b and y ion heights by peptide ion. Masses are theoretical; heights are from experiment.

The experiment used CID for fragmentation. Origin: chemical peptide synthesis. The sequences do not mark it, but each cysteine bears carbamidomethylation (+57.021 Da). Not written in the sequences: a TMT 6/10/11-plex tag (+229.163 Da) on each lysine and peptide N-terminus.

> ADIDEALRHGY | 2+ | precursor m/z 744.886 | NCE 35
- 301.207=6 b1
- 376.162=13 y3
- 416.234=47 b2
- 529.318=7 b3
- 532.263=5 y4
- 557.309=29 b8++
- 594.786=1 y10++
- 625.838=12 b9++
- 644.345=100 b4
- 645.347=25 y5
- 654.349=22 b10++
- 716.384=28 y6
- 773.388=21 b5
- 844.425=16 b6
- 845.426=88 y7
- 957.509=15 b7
- 960.453=11 y8
- 1073.537=40 y9
- 1113.610=12 b8
- 1188.564=10 y10

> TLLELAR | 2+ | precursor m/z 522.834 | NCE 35
- 175.119=17 y1
- 246.156=2 y2
- 331.218=9 b1
- 359.240=41 y3
- 444.302=13 b2
- 488.283=5 y4
- 557.386=20 b3
- 601.367=12 y5
- 686.429=100 b4
- 714.451=20 y6
- 799.513=44 b5
- 870.550=37 b6

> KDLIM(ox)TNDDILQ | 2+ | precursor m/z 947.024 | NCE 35
- 587.428=4 b1
- 588.857=2 b6++
- 645.878=4 b7++
- 702.455=19 b2
- 703.392=32 b8++
- 717.341=3 y6
- 760.905=100 b9++
- 815.539=5 b3
- 817.447=80 b10++
- 873.989=63 b11++
- 928.623=20 b4
- 1075.659=4 b5
- 1176.706=2 b6
- 1191.593=1 y10
- 1290.749=1 b7
- 1520.803=1 b9
- 1633.887=1 b10

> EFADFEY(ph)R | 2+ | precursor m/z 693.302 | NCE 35
- 359.213=57 b1
- 418.149=99 y2
- 506.281=44 b2
- 547.191=10 y3
- 577.318=49 b3
- 809.287=24 y5
- 839.414=29 b5
- 880.324=25 y6
- 968.456=100 b6
- 1027.392=49 y7
- 1211.486=29 b7

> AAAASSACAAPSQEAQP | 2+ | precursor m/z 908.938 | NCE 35
- 301.207=2 b1
- 372.244=1 b2
- 443.282=2 b3
- 444.209=1 y4
- 514.319=2 b4
- 572.267=2 y5
- 601.351=3 b5
- 659.299=4 y6
- 688.383=2 b6
- 756.352=30 y7
- 759.420=13 b7
- 827.389=9 y8
- 919.451=4 b8
- 990.488=23 b9
- 1058.457=2 y10
- 1061.525=100 b10
- 1158.578=4 b11
- 1303.558=1 y13
- 1373.668=3 b13
- 1374.595=3 y14
- 1502.711=2 b14
- 1516.670=1 y16
- 1573.748=3 b15

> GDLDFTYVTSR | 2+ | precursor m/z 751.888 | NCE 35
- 262.151=1 y2
- 287.192=3 b1
- 363.199=2 y3
- 402.219=38 b2
- 462.267=3 y4
- 515.303=6 b3
- 608.796=1 y10++
- 625.330=5 y5
- 630.330=100 b4
- 726.378=6 y6
- 777.398=8 b5
- 873.446=91 y7
- 878.446=16 b6
- 988.473=11 y8
- 1041.509=19 b7
- 1101.557=33 y9
- 1140.578=17 b8
- 1216.584=4 y10
- 1241.625=5 b9
- 1328.657=5 b10

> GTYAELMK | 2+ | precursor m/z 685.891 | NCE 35
- 287.192=11 b1
- 375.225=2 y4++
- 376.276=63 y1
- 388.239=25 b2
- 507.316=65 y2
- 542.799=1 y7++
- 551.303=40 b3
- 620.400=99 y3
- 622.340=51 b4
- 749.443=41 y4
- 751.382=100 b5
- 820.480=62 y5
- 864.466=68 b6
- 983.543=44 y6
- 995.507=50 b7
- 1084.591=18 y7